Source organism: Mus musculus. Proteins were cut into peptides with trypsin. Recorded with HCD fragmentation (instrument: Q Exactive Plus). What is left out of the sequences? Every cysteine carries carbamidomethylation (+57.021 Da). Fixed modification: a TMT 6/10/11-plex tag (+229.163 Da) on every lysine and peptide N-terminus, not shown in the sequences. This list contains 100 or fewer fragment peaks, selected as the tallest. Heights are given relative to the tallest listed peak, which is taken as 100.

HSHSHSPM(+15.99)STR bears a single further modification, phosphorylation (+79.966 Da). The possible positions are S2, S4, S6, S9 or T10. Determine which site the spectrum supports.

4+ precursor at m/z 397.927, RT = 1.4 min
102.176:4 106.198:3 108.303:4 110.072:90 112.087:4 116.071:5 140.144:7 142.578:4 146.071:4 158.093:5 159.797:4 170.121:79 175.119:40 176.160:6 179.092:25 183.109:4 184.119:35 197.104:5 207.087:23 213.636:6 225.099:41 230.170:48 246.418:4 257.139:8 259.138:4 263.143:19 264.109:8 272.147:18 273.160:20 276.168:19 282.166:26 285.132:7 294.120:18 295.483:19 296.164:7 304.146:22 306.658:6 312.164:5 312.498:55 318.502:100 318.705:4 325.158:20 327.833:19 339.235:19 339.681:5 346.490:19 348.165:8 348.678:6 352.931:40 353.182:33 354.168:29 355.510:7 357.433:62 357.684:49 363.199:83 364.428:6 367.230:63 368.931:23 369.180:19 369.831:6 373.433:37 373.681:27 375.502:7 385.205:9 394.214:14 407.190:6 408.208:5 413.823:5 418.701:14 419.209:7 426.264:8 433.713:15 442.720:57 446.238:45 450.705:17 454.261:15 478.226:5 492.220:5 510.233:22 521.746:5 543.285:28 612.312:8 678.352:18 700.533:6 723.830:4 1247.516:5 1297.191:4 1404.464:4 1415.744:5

Supporting ion data: b_4++ at 339.681, b_5++ at 408.208 and b_4+ at 678.352. Fit: S6, not S4. The ion evidence from y_5++ at 304.146, y_3+ at 363.199 and y_4+ at 510.233 matches a modified S6 and not a modification on S9. Supporting ion data: b_3++ at 296.164, b_2+ at 454.261 and b_4+ at 678.352. Fit: S6, not S2. S6 is the site: HSHSHS(+79.97)PM(+15.99)STR.

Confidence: 99%
Annotated peaks:
* 175.12 = y_1+
* 276.17 = y_2+
* 363.20 = y_3+
* 510.23 = y_4+
* 304.15 = y_5++
* 367.23 = b_1+
* 184.12 = b_1++
* 454.26 = b_2+
* 296.16 = b_3++
* 678.35 = b_4+
* 339.68 = b_4++
* 408.21 = b_5++
* 158.09 = y_1-NH3+
* 259.14 = y_2-NH3+
* 446.24 = y_4-CH4SO+
* 492.22 = y_4-H2O+
* 543.29 = y_5-CH4SO+
* 272.15 = y_5-CH4SO++
* 407.19 = y_7-H3PO4++
* 450.71 = y_8-H3PO4++
* 442.72 = b_6-H3PO4++
* 339.24 = a_1+
* 426.26 = a_2+
* 373.43 = prec-H3PO4++++
* 110.07 = imm. H
* 112.09 = imm. R-NH3
* 230.17 = tag ion
* 373.68 = prec-H3PO4++++ 13C